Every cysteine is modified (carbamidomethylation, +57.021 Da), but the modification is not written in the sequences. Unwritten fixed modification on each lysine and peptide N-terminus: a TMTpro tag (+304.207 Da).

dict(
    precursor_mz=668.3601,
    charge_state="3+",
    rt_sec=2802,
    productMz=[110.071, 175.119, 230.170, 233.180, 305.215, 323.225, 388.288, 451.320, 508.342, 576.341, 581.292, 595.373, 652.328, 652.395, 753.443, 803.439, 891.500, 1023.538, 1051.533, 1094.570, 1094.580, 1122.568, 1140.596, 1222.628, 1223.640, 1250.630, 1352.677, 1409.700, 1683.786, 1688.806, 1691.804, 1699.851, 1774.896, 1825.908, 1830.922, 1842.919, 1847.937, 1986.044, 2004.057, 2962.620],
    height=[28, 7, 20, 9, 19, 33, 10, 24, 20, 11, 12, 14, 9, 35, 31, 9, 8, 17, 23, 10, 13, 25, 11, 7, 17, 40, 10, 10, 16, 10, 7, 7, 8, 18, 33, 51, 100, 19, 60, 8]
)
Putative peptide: RDLMACAQTGSGK
Conf.: 99%
Modified residues: only the fixed ones
Calculated mass: 2002.0585 Da
Precursor error: -0.0 ppm
Neutral mass: 2002.058 Da
Order not shown by the fragments: R1-D2, L3-A5
Peak identities:
1250.63,b_8+
652.40,y_4+
753.44,y_5+
1122.57,b_7+
451.32,y_1+
1051.53,b_6+
508.34,y_2+
305.22,whole tag
1023.54,a_6+
595.37,y_3+
1094.58,a_7+
576.34,b_2+
803.44,b_4-NH3+
891.50,b_5+
1222.63,a_8+

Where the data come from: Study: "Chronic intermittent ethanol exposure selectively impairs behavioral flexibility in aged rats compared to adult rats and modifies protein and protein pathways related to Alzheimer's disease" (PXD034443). Organism: Rattus norvegicus. Protease for the digest: trypsin. The instrument was Q Exactive HF.